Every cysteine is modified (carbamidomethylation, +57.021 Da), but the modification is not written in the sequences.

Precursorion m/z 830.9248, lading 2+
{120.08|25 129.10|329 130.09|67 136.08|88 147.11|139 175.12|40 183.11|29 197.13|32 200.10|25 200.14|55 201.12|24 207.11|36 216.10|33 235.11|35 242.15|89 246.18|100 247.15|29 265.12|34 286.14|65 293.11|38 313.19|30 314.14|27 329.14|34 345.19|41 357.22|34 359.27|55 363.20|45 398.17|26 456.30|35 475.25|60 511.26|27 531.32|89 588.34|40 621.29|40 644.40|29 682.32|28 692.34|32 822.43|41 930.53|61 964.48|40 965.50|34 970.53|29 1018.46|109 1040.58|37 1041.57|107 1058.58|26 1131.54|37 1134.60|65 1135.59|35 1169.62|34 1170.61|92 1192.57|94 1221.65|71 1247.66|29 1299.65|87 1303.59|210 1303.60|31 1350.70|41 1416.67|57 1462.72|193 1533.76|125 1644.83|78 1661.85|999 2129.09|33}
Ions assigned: 147.11 y1 +K; 246.18 y2 +V; 359.27 y3 +I; 531.32 y5 +GD; 644.40 y6 +L; 1040.58 y10; 1169.62 y11 +E; 200.14 b2 +KA; 363.20 b3 +Y; 621.29 b5 +EE; 129.10 y1-H2O; 130.09 y1-NH3; 183.11 b2-NH3; 345.19 b3-H2O; 136.08 imm Y
First choice: KAYEEAN[Ammonia-loss]DLLGDIVK
P(correct): 70%
Other contenders: none of these (prob. 30%)
Neutral mass: 1659.835 Da

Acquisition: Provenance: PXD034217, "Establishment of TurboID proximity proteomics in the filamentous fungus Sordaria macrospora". The sample analysed here came from Sordaria macrospora. Sample conditions: material: mycelium; medium: Sordaria Westergaard's medium with 50 nM biotin and 40 mg/L arginine; time: 4 days growth; treatment: biotin boost 10 µM, 30 min; extract: biotin affinity purification (Strep-Tactin). The sample was digested using trypsin. Instrument used: Q Exactive HF. The software merged each recognised isotope cluster into one peak at charge 1.